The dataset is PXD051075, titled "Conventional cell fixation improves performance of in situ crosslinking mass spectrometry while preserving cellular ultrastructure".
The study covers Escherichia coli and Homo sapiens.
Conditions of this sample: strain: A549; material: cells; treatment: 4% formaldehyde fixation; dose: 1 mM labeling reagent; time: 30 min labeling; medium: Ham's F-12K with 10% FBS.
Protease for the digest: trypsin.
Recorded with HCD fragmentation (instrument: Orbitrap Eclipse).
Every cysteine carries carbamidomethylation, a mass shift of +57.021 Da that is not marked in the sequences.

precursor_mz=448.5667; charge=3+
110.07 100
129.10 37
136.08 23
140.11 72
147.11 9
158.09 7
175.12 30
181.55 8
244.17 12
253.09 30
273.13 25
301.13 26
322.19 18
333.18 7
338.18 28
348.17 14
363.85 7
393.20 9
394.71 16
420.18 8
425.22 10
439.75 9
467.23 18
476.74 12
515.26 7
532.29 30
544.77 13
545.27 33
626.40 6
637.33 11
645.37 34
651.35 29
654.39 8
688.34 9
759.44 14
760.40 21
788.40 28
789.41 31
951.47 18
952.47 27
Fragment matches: y1 (175.12); y2 (338.18); y3 (467.23); y4 (651.35); y5 (788.40); y5 2+ (394.71); y6 (951.47); y7 2+ (544.77); y1-NH3 (158.09); imm. H (110.07); imm. Y (136.08)
Sequence: AK[+56.0262]HYHK[+56.0262]EYR (fairly confident)
Chemical formula: C62H90N18O16 | Monoisotopic mass: 1342.6782 Da | Precursor error: +0.0 ppm | Explained intensity: 36% | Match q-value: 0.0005 | Source protein: Large ribosomal subunit protein uL30 (RPL7, P18124) | Location: 54-62 | Protein's organism: Homo sapiens | Observed mass: 1342.678 Da | Order not shown by the fragments: A1-K2